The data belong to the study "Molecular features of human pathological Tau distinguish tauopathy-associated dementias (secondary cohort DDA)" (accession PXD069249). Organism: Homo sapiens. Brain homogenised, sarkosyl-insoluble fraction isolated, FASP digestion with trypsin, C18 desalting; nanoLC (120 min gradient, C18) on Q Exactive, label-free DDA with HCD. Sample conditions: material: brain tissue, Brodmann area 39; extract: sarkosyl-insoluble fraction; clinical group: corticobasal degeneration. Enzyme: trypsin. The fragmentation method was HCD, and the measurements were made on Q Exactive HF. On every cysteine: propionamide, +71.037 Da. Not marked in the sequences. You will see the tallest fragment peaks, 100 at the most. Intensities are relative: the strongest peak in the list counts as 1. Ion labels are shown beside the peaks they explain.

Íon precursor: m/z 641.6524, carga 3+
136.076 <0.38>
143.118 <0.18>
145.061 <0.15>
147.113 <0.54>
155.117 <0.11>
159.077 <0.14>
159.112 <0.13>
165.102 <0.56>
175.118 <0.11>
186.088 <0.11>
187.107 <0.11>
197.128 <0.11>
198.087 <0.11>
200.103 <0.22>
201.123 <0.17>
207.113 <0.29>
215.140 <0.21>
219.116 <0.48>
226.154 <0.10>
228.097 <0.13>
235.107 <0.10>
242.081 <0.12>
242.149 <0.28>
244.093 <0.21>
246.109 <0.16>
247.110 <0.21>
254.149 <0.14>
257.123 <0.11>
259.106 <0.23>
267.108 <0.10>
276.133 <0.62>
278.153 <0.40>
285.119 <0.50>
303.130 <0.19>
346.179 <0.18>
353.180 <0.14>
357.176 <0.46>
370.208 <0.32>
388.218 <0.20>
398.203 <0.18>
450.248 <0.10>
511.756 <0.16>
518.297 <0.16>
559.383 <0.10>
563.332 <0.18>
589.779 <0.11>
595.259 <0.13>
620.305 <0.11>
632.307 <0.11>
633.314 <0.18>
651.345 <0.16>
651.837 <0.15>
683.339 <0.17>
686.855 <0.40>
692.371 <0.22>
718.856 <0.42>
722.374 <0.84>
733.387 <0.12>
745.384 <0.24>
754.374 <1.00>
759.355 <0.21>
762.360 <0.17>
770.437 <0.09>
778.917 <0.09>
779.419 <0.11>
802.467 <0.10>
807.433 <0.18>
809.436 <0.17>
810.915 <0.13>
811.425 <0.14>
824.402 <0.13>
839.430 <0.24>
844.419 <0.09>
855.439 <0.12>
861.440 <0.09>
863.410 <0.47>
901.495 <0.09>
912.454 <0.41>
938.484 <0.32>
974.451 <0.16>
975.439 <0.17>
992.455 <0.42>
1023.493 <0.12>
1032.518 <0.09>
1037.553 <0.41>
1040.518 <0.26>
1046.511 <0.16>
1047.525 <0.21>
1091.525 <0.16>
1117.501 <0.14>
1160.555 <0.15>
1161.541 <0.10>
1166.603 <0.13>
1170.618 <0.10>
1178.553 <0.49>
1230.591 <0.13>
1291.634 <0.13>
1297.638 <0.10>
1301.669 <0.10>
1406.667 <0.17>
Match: no reliable match
Observed mass: 1921.935 Da